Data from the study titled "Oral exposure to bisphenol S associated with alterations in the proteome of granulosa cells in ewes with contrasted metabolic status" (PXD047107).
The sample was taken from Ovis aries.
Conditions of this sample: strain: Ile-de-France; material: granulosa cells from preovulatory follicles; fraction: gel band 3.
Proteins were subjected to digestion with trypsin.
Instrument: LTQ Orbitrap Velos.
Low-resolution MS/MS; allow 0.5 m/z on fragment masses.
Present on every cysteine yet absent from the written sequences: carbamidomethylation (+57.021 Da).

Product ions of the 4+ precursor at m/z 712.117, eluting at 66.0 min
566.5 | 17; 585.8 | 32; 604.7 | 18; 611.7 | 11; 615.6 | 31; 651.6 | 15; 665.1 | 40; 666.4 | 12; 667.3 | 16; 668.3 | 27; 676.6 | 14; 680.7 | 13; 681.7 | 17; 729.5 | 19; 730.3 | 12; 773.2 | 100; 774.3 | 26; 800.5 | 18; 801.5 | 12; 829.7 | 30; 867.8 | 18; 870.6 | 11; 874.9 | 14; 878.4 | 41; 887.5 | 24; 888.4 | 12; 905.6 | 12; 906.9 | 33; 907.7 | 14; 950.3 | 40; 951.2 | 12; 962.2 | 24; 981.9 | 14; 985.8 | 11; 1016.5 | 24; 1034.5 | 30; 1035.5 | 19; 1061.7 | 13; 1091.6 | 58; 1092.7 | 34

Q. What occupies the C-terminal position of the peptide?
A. Arginine, symbol R.

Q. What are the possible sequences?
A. ALEDHFSSFGPISEVVVVKDRETQR, secure, 99%

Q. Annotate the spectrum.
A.
m/z 615.6: y10++
m/z 651.6: b12++
m/z 665.1: y11++
m/z 729.5: y12++
m/z 773.2: y13++
m/z 829.7: y14++
m/z 878.4: y15++
m/z 887.5: b8
m/z 888.4: b8 iso1
m/z 906.9: y16++
m/z 1016.5: b9-H2O
m/z 1034.5: b9
m/z 1035.5: b9 iso1
m/z 1091.6: b10
m/z 1092.7: b10 iso1

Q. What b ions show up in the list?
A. b8, b9, b10 and b12.

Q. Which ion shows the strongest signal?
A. The ion observed at m/z 773.2 is y13++. It represents the last 13 residues (SEVVVVKDRETQR), charge 2+.